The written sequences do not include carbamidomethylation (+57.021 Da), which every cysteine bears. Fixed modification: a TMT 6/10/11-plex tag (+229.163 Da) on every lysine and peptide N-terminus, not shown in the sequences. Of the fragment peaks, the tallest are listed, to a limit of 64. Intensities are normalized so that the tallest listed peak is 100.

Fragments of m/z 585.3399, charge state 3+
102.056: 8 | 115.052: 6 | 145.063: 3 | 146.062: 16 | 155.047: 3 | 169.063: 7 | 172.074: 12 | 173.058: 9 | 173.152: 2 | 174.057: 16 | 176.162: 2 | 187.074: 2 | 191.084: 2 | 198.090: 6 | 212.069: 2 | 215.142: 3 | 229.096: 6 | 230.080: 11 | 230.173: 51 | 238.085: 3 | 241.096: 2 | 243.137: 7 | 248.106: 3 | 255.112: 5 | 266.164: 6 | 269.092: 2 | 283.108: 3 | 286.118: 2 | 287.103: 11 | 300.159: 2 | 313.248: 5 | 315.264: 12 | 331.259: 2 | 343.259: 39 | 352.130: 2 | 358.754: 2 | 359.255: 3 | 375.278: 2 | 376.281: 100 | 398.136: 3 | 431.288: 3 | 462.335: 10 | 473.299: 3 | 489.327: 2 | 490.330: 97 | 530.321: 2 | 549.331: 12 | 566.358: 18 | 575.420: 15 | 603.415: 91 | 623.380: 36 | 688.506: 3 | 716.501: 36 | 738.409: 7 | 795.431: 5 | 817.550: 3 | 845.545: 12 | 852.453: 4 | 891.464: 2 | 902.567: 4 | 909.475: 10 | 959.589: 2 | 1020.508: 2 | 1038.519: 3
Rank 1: LFILEGGGDGW(+3.99)K (prob. 0.90)
Molecular formula: C76[13C]8H130N16[15N]2O22 | Monoisotopic mass: 1752.9816 Da | Error: +9.3 ppm | Share of listed intensity explained: 87% | Cleavages seen: 11 of 11 | Organism: Desulfitobacterium hafniense
Marked peaks:
immonium E: 102.056
int(GG): 115.052
int(GD-CO): 145.063
int(EG-H2O): 169.063
int(GGG): 172.074
int(GD): 173.058
int(EG): 187.074
int(LE-CO): 215.142
int(GGD): 230.080
intact tag: 230.173
int(LE): 243.137
int(GW(+3.99)): 248.106
int(GGGD): 287.103
int(LEG): 300.159
a1: 315.264
b1: 343.259
y1-NH3: 359.255
y1: 376.281
a2: 462.335
b2: 490.330
y2-NH3: 549.331
y2: 566.358
a3: 575.420
b3: 603.415
y3: 623.380
a4: 688.506
b4: 716.501
y4: 738.409
y5: 795.431
a5: 817.550
b5: 845.545
y6: 852.453
y7-H2O: 891.464
b6: 902.567
y7: 909.475
b7: 959.589
y8-H2O: 1020.508
y8: 1038.519

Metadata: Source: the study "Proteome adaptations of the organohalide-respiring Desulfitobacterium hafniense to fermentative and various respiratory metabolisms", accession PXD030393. The origin of the sample is Desulfitobacterium hafniense DCB-2. Recorded for this sample: strain: DCB-2; material: cells; extract: OFF-Gel peptide fraction; fraction: 02. The digestion used trypsin. MS2 spectra: HCD, acquired on Orbitrap Fusion Lumos.